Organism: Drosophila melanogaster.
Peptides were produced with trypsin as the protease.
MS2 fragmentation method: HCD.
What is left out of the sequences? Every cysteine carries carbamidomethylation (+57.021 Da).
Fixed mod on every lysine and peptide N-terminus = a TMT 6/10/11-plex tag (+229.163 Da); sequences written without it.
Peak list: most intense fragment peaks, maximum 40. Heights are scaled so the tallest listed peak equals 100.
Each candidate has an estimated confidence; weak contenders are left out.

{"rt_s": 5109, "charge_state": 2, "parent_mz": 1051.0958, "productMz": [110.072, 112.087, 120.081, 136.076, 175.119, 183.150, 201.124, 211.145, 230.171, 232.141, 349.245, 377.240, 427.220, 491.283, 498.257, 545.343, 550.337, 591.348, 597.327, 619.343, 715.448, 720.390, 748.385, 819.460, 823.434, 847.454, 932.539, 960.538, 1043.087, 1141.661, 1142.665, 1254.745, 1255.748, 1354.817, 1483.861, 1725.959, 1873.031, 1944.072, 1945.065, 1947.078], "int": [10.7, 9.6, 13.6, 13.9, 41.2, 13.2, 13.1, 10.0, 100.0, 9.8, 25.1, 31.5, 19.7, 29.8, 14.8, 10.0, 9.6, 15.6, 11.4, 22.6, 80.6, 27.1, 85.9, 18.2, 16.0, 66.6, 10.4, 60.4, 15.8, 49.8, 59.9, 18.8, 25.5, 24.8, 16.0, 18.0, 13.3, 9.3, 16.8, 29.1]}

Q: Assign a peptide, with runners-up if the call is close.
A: FNQEVLPITDAVTVIGR
Assignment confidence: confident, 99%
Also possible: none in contention

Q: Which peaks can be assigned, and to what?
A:
  112.087 imm. R-17
  120.081 imm. F
  175.119 y1
  183.150 int(LP-28)
  201.124 int(VT)
  211.145 int(LP)
  230.171 cleaved tag
  232.141 y2
  349.245 a1
  377.240 b1
  427.220 int(PITD)
  491.283 b2
  498.257 int(PITDA)
  545.343 y5
  591.348 a3
  597.327 int(PITDAV)
  619.343 b3
  715.448 y7
  720.390 a4
  748.385 b4
  819.460 a5
  847.454 b5
  932.539 a6
  960.538 b6
  1141.661 y11
  1142.665 y11 M+1
  1254.745 y12
  1255.748 y12 M+1